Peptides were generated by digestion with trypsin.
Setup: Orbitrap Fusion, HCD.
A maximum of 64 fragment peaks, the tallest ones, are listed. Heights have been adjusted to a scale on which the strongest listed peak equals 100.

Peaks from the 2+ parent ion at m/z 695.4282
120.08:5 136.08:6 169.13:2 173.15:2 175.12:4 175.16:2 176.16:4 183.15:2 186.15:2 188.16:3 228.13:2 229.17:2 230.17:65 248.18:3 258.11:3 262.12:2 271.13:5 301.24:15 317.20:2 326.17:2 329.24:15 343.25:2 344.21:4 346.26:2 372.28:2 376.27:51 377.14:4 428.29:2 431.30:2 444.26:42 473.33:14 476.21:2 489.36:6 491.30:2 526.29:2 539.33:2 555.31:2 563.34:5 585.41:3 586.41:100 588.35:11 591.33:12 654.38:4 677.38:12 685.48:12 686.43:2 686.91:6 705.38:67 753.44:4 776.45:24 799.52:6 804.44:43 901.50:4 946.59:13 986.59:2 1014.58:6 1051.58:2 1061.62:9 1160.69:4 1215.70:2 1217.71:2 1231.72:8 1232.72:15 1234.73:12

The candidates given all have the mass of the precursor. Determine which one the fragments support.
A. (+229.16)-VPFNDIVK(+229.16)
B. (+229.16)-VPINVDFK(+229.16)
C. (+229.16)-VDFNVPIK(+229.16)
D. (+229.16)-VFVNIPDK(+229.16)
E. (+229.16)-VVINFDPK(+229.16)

C, which is (+229.16)-VDFNVPIK(+229.16).

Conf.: 0.99
Peak assignments: 120.08 -> immonium F, 230.17 -> tag ion, 262.12 -> int. FN, 301.24 -> a1, 329.24 -> b1, 376.27 -> y1, 377.14 -> int. DFN, 444.26 -> b2, 476.21 -> int. DFNV, 489.36 -> y2, 563.34 -> a3, 586.41 -> y3, 591.33 -> b3, 677.38 -> a4, 685.48 -> y4, 686.43 -> parent-H2O 2+, 686.91 -> parent-NH3 2+, 705.38 -> b4, 776.45 -> a5, 799.52 -> y5, 804.44 -> b5, 901.50 -> b6, 946.59 -> y6, 986.59 -> a7, 1014.58 -> b7, 1061.62 -> y7